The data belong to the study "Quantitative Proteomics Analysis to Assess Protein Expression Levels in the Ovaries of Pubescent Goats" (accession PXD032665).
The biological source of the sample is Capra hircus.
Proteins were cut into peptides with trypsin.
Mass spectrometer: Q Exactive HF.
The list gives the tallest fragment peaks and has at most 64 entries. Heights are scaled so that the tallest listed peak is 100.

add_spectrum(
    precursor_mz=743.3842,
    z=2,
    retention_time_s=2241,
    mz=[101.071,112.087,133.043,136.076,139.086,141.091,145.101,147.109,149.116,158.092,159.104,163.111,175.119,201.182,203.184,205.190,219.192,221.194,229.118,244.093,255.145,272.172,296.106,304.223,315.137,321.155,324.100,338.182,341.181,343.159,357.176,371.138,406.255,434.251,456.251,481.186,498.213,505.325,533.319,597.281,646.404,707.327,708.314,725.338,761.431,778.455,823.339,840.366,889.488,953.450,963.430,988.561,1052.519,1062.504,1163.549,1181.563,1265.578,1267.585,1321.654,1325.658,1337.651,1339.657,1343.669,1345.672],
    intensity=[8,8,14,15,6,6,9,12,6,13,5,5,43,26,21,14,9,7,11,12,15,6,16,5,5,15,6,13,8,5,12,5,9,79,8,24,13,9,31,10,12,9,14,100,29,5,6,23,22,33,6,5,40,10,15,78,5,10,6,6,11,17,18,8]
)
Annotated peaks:
175.119,y1
338.182,y2
498.213,y3
597.281,y4
725.338,y5
840.366,y6
953.450,y7
1052.519,y8
434.251,b1
533.319,b2
646.404,b3
761.431,b4
889.488,b5
988.561,b6
158.092,y1-NH3
321.155,y2-NH3
481.186,y3-NH3
708.314,y5-NH3
823.339,y6-NH3
406.255,a1
505.325,a2
229.118,int(LD)
244.093,int(DQ)
296.106,int(C[Carbamidomethyl]Y-CO)
324.100,int(C[Carbamidomethyl]Y)
343.159,int(DQV)
357.176,int(LDQ)
101.071,imm Q
112.087,imm R-NH3
133.043,imm C(cam)
136.076,imm Y
Proposed peptide: [iTRAQ8plex]-EVLDQVC[Carbamidomethyl]YR (99%)
Chemical formula: C57[13C]7H104N17[15N]O20S | Mass error: -4.2 ppm | Backbone bonds with an ion: 8 of 8 | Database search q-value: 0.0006 | Protein's organism: Capra hircus | Residues the ladder does not order: none